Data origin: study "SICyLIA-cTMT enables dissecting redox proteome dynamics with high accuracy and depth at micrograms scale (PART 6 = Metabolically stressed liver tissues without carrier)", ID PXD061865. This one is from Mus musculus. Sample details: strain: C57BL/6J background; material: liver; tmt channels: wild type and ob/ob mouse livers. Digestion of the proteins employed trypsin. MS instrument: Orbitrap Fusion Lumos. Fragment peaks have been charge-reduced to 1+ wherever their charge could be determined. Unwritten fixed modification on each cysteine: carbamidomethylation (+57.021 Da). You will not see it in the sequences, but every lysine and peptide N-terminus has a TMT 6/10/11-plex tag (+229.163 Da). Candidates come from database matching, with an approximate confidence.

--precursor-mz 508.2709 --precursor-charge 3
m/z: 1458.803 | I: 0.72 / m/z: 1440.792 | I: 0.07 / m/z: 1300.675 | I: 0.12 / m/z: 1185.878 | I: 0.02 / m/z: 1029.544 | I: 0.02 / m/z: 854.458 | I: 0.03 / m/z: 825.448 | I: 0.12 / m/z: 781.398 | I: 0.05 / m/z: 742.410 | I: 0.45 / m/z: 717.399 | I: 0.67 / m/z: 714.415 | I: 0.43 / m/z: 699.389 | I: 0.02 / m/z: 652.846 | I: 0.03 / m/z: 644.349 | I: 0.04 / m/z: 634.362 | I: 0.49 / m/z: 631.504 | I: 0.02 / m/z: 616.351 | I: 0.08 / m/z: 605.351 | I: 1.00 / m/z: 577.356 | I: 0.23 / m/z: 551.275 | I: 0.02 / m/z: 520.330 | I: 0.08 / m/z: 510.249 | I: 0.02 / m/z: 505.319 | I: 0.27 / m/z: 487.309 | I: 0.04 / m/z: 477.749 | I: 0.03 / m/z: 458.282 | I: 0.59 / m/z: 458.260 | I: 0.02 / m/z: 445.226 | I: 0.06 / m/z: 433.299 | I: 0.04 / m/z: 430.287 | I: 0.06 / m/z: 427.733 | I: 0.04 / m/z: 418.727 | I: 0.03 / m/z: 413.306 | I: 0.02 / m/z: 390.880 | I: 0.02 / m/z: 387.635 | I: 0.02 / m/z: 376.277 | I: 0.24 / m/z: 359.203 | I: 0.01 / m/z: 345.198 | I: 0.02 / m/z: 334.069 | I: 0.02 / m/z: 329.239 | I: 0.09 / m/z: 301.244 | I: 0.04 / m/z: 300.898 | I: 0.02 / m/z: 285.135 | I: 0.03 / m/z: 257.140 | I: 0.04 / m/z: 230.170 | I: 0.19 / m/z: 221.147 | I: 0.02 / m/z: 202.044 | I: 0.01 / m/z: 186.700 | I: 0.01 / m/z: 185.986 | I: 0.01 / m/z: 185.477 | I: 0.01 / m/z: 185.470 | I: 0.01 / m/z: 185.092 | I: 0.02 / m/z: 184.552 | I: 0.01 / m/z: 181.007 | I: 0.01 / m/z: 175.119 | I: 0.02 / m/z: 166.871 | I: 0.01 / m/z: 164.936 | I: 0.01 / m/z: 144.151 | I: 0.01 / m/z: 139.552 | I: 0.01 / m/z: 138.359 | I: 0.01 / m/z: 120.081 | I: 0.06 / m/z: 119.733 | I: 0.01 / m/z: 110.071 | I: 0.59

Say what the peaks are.
605.351 b3, 717.399 y4-CH4SO, 458.282 b2, 110.071 imm(H), 634.362 y3, 742.410 b4, 714.415 a4, 505.319 y2, 376.277 y1, 577.356 a3, 230.170 intact tag, 825.448 b5-CH4SO, 329.239 b1, 616.351 y3-H2O, 445.226 b5²⁺, 120.081 imm(F), 430.287 a2, 781.398 y4, 487.309 y2-H2O, 301.244 a1, 257.140 internal-FH-CO, 285.135 internal-FH, 854.458 y5-CH4SO

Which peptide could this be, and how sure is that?
VEFHM(+15.99)EEK (99%)

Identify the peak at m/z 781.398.
m/z 781.398 is assigned as y4, that is, the last 4 residues (MEEK), charge 1+.